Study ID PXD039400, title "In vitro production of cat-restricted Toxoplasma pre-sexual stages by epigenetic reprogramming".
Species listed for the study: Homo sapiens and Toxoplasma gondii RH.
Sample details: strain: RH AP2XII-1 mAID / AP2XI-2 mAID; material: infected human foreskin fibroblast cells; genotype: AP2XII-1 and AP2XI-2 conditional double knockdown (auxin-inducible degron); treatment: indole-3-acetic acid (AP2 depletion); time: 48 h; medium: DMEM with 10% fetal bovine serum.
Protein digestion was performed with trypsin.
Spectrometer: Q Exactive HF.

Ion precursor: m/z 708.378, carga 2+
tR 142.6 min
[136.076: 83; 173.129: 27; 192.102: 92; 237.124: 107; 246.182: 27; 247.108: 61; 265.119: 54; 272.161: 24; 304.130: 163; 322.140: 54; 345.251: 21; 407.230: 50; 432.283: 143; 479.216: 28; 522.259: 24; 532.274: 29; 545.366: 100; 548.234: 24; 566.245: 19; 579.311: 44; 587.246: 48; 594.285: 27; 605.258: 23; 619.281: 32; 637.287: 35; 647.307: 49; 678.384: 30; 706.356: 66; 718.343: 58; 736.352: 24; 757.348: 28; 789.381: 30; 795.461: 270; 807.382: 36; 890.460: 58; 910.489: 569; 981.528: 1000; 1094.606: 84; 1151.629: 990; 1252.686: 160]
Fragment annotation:
y2 246.182
y3 345.251
y4 432.283
y5 545.366
y7 795.461
y8 910.489
y9 981.528
y10 1094.606
y11 1151.629
y12 1252.686
b2 265.119
b3 322.140
b2-H2O 247.108
b3-H2O 304.130
a2 237.124
int(TGL) 272.161
int(DSYL) 479.216
imm(Y) 136.076
Proposed sequence: YTGLADSYLSVVK, probability 0.99
Modified residues: none | Chemical formula: C65H102N14O21 | Theoretical neutral mass: 1414.7344 Da | Explained intensity: 82% | Backbone bonds with an ion: 10 of 12 | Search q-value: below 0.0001 | Source protein: CTP synthase (BN1205_105030, B6KVB6) | Location: 374-386 | Protein's organism: Toxoplasma gondii | Observed mass: 1414.741 Da | Order not fixed by the main ion series: S7-Y8, V12-K13